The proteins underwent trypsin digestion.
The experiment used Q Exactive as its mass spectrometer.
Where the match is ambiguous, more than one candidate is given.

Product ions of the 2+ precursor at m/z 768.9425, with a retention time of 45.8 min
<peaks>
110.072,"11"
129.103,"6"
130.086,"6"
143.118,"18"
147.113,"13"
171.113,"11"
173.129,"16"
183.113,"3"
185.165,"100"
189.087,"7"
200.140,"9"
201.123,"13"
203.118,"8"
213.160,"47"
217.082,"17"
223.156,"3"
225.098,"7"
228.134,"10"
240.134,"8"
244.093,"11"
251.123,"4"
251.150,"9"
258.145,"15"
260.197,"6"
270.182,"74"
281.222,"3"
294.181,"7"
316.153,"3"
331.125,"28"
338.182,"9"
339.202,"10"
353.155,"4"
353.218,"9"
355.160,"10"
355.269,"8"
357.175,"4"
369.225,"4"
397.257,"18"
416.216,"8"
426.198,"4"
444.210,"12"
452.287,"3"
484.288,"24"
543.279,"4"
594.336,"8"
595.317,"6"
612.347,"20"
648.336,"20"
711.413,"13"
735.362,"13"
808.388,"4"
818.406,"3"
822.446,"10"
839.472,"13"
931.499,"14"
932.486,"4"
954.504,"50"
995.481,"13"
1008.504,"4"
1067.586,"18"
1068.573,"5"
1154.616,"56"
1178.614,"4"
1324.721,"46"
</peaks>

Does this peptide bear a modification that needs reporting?
No modifications to list.

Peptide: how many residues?
14 residues.

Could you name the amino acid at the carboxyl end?
Lysine, i.e. K.

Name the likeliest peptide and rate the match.
LVGLSIDQVQSHLK
Match probability: 99%

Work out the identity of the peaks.
y1+ at 147.113; y2+ at 260.197; y3+ at 397.257; y4+ at 484.288; y5+ at 612.347; y6+ at 711.413; y7+ at 839.472; y8+ at 954.504; y9+ at 1067.586; y10+ at 1154.616; y12+ at 1324.721; b2+ at 213.160; b3+ at 270.182; y1-H2O+ at 129.103; y1-NH3+ at 130.086; y5-H2O+ at 594.336; y5-NH3+ at 595.317; y7-NH3+ at 822.446; b5-H2O+ at 452.287; a2+ at 185.165; GL-CO internal at 143.118; GL internal at 171.113; LS-CO internal at 173.129; LS-H2O internal at 183.113; QV-CO internal at 200.140; LS internal at 201.123; HL-CO internal at 223.156; SH internal at 225.098; QV internal at 228.134; GLS-H2O internal at 240.134; DQ internal at 244.093; HL internal at 251.150; GLS internal at 258.145; SID internal at 316.153; SHL internal at 338.182; QSH internal at 353.155; IDQ internal at 357.175; immonium H at 110.072
Probably co-isolated: SENLVLM(ox)SPEQFK, 2+, precursor 769.38. Ions: b2+ at 217.082; y2+ at 294.181; b3+ at 331.125; b4+ at 444.210; b5+ at 543.279; y5+ at 648.336